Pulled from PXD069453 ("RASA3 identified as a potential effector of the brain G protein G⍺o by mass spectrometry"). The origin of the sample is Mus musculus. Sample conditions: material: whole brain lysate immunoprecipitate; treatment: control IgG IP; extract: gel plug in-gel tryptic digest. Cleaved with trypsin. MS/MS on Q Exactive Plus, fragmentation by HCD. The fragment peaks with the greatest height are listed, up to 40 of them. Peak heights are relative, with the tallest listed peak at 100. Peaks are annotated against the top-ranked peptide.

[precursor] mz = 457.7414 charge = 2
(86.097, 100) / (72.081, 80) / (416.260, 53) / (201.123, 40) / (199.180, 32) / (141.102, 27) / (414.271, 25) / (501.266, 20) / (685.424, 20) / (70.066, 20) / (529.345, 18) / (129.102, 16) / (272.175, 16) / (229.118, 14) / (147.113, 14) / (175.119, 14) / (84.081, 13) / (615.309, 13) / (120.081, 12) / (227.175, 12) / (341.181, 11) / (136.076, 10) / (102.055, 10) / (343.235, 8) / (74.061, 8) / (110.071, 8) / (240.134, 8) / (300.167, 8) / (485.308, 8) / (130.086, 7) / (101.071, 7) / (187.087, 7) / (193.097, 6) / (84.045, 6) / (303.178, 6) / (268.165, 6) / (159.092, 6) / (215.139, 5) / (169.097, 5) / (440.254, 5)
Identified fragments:
86.097 → imm L/I
501.266 → y4
70.066 → imm P
129.102 → y1-18
272.175 → a2
147.113 → y1
84.081 → imm K-17
615.309 → y5
102.055 → imm E
300.167 → b2
130.086 → y1-17
101.071 → imm Q
84.045 → imm E-18
159.092 → imm W
Rank 1: LWNPQEK - very likely, 95%
Theoretical neutral mass: 913.4658 Da | Intensity explained: 36% | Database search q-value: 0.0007 | Neutral mass: 913.468 Da